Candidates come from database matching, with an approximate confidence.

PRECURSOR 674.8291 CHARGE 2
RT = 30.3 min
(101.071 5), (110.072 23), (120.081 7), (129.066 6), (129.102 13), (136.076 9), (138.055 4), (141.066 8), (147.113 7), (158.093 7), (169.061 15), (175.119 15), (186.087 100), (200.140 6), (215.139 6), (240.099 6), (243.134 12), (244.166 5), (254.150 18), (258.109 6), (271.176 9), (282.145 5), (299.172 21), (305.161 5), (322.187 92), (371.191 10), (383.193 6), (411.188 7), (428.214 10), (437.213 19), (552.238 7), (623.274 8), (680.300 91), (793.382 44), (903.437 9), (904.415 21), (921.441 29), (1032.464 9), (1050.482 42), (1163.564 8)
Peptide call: ANIEQIGADDFR (99%)
Modified residues: none; Elemental formula: C57H89N17O21; Calculated monoisotopic mass: 1347.6419 Da; Precursor error: +1.3 ppm; Intensity explained: 86%; Bonds covered: 10 of 11; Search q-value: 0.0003; Protein: Leucine Rich repeat-containing domain protein (M513_03525, A0A085NP80); Position in protein: 73-84; Protein's organism: Trichuris suis; Neutral mass: 1347.644 Da
Explained peaks: 101.071 immonium Q, 120.081 immonium F, 129.066 int(GA), 158.093 a_2+, 169.061 b_2-NH3+, 175.119 y_1+, 186.087 b_2+, 215.139 int(IE-CO), 240.099 int(EQ-H2O), 243.134 int(IE), 258.109 int(EQ), 271.176 a_3+, 282.145 b_3-NH3+, 299.172 b_3+, 305.161 y_2-NH3+, 322.187 y_2+, 371.191 int(IEQ), 411.188 b_4-NH3+, 428.214 b_4+, 437.213 y_3+, 552.238 y_4+, 623.274 y_5+, 680.300 y_6+, 793.382 y_7+, 903.437 y_8-H2O+, 904.415 y_8-NH3+, 921.441 y_8+, 1032.464 y_9-H2O+, 1050.482 y_9+, 1163.564 y_10+

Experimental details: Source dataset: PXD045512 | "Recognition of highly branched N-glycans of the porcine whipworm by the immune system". The analysed material came from Trichuris suis. enzyme=trypsin. Mass spectrometer: Q Exactive.